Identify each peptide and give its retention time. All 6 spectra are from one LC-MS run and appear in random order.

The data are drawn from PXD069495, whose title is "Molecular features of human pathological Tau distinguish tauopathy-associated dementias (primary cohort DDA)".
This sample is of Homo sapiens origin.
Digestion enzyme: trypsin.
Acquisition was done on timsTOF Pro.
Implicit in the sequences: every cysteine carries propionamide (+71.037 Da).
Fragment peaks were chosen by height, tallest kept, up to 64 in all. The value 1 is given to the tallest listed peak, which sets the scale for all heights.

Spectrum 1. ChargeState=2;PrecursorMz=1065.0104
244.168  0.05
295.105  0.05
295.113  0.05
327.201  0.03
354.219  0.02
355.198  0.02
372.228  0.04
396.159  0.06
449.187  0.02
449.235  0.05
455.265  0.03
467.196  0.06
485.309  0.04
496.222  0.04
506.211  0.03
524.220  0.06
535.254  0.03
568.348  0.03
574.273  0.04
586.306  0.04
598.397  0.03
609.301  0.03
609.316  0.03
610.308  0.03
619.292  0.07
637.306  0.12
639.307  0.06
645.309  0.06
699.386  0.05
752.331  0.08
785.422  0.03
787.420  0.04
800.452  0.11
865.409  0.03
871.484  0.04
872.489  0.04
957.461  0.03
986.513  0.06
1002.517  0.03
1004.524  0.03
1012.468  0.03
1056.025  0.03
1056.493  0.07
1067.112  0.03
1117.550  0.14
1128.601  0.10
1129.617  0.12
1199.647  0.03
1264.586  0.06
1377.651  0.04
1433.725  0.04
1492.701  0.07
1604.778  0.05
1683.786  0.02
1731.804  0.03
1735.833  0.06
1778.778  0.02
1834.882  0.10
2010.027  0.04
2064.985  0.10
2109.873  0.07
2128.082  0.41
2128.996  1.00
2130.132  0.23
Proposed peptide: M[+15.9949]FTAGIDLM[+15.9949]DMASDILQPK (99%)
Fragment assignments: 244.168 -> y2; 295.113 -> b2; 355.198 -> y3-NH3; 372.228 -> y3; 396.159 -> b3; 449.187 -> b4-H2O; 467.196 -> b4; 485.309 -> y4; 496.222 -> a5; 506.211 -> b5-H2O; 524.220 -> b5; 598.397 -> y5; 619.292 -> b6-H2O; 637.306 -> b6; 752.331 -> b7; 800.452 -> y7; 865.409 -> b8; 871.484 -> y8; 872.489 -> y8+i; 1002.517 -> y9; 1056.493 -> p-NH3^2; 1117.550 -> y10; 1264.586 -> y11; 1377.651 -> y12; 1492.701 -> y13; 1834.882 -> y17; 2128.996 -> p
RT (min): 97.4

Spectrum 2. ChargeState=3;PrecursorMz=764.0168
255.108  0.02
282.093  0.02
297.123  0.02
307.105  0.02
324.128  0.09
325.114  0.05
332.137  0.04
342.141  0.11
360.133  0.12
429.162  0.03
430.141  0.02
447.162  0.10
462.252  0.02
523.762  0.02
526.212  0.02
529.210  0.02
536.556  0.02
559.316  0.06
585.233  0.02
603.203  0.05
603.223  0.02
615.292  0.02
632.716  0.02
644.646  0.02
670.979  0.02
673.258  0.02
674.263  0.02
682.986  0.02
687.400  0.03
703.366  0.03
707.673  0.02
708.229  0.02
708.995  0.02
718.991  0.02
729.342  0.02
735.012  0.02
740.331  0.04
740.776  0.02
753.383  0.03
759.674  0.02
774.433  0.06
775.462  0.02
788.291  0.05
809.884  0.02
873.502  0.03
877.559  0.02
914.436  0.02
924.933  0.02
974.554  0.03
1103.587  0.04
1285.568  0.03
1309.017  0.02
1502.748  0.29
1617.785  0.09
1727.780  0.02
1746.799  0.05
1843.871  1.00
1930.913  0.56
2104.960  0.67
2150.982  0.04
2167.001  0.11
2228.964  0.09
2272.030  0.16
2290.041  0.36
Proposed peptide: ANCSPEDPCQETVSKPEVSK (99%)
Fragment assignments: 332.137 -> a3; 360.133 -> b3; 429.162 -> b4-H2O; 430.141 -> b4-NH3; 447.162 -> b4; 462.252 -> y4; 526.212 -> b5-H2O; 529.210 -> internal PCQE; 559.316 -> y5; 673.258 -> b6; 687.400 -> y6; 703.366 -> y12^2; 740.331 -> y19^3; 774.433 -> y7; 788.291 -> b7; 873.502 -> y8; 974.554 -> y9; 1103.587 -> y10; 1502.748 -> y13; 1617.785 -> y14; 1746.799 -> y15; 1843.871 -> y16; 1930.913 -> y17; 2104.960 -> y18; 2290.041 -> p
RT (min): 29.9

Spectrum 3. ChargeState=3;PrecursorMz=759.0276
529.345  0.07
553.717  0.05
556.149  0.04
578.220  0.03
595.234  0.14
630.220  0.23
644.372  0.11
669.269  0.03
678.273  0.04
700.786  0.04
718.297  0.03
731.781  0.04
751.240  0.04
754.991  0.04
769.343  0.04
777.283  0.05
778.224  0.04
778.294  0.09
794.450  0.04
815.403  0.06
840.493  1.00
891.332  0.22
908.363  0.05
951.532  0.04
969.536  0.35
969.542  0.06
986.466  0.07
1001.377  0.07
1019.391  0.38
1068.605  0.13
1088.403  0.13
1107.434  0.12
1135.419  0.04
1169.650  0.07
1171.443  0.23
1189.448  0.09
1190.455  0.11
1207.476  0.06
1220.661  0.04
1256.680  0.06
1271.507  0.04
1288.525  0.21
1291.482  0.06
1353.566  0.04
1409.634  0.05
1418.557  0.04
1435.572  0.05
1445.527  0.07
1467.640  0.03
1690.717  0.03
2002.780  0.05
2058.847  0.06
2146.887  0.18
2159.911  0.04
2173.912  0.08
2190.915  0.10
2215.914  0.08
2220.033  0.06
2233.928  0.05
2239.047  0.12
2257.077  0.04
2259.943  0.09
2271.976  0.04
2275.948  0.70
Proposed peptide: HETDM[+15.9949]FNQSTVEPVDQLLR (99%)
Fragment assignments: 529.345 -> y4; 553.717 -> b9^2; 595.234 -> b10-H2O^2; 630.220 -> b5; 644.372 -> y5; 718.297 -> b12^2; 777.283 -> b6; 840.493 -> y7; 891.332 -> b7; 951.532 -> y8-H2O; 969.536 -> y8; 1001.377 -> b8-H2O; 1019.391 -> b8; 1068.605 -> y9; 1088.403 -> b9-H2O; 1169.650 -> y10; 1189.448 -> b10-H2O; 1190.455 -> b10-NH3; 1207.476 -> b10; 1256.680 -> y11; 1288.525 -> b11-H2O; 1418.557 -> b12-NH3; 1435.572 -> b12
RT (min): 65.2

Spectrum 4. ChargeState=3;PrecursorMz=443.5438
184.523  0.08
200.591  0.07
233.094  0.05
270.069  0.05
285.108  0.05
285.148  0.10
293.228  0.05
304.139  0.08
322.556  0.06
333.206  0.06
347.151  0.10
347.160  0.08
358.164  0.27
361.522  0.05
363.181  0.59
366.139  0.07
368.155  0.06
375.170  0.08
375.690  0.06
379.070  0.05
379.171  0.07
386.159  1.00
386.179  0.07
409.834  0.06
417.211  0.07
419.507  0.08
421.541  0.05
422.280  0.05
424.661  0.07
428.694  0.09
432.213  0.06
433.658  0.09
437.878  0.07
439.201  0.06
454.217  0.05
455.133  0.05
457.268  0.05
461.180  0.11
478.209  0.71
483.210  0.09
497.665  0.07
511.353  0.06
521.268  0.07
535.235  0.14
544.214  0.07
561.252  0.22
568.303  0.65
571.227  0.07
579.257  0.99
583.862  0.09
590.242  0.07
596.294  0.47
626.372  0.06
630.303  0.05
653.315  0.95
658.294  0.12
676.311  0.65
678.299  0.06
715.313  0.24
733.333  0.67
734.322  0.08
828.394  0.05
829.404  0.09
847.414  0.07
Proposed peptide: [-17.0265]-QHHPLGPTDMGR (99%)
Fragment assignments: 358.164 -> a3; 363.181 -> y3; 375.690 -> b7^2; 386.159 -> b3; 417.211 -> b8-H2O^2; 461.180 -> y4-NH3; 478.209 -> y4; 483.210 -> b4; 561.252 -> y5-H2O; 568.303 -> a5; 579.257 -> y5; 596.294 -> b5; 653.315 -> b6; 658.294 -> y6-H2O; 676.311 -> y6; 715.313 -> y7-H2O; 733.333 -> y7; 828.394 -> y8-H2O
RT (min): 22.0

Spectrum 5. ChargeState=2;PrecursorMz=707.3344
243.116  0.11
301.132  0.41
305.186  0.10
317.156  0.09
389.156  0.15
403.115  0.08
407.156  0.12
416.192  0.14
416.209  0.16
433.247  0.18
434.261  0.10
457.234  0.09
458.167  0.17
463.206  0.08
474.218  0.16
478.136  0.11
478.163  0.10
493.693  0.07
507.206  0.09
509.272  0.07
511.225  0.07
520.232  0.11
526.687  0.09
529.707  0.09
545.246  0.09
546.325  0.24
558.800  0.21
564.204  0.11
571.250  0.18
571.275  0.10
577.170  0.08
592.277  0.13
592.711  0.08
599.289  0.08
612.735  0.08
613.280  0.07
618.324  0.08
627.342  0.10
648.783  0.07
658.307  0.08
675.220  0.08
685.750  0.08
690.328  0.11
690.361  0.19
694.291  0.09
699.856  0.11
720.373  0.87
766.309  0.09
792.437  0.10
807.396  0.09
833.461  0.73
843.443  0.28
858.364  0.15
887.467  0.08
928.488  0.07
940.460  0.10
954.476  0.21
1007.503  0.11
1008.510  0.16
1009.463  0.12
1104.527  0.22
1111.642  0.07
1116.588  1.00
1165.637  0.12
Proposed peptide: EYNCLCLQASK (99%)
Fragment assignments: 305.186 -> y3; 407.156 -> b3; 416.209 -> y4-NH3; 433.247 -> y4; 546.325 -> y5; 694.291 -> b5; 720.373 -> y6; 833.461 -> y7; 1007.503 -> y8; 1104.527 -> y9-NH3
RT (min): 39.6

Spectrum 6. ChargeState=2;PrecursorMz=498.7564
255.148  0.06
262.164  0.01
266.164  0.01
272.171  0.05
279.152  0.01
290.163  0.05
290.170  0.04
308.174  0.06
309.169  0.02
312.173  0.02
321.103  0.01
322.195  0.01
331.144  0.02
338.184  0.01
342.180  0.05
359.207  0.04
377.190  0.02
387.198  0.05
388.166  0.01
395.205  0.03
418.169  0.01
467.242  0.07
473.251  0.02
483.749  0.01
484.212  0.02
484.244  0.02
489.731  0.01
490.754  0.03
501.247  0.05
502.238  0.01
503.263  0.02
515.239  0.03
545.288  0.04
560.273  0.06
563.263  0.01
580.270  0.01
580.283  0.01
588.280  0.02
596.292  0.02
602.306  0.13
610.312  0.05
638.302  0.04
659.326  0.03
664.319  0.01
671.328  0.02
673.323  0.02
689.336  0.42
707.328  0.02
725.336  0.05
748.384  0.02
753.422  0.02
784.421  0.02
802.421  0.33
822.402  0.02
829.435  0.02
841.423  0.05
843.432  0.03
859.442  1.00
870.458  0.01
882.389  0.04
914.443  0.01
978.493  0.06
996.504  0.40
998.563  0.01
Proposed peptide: HKTCPSPR (85%)
Fragment assignments: 255.148 -> y2-NH3; 266.164 -> b2; 272.171 -> y2; 342.180 -> y3-NH3; 359.207 -> y3; 501.247 -> internal KTCP; 610.312 -> a5; 638.302 -> b5; 707.328 -> b6-H2O; 725.336 -> b6; 822.402 -> b7; 841.423 -> y7-H2O; 859.442 -> y7; 996.504 -> p
RT (min): 21.4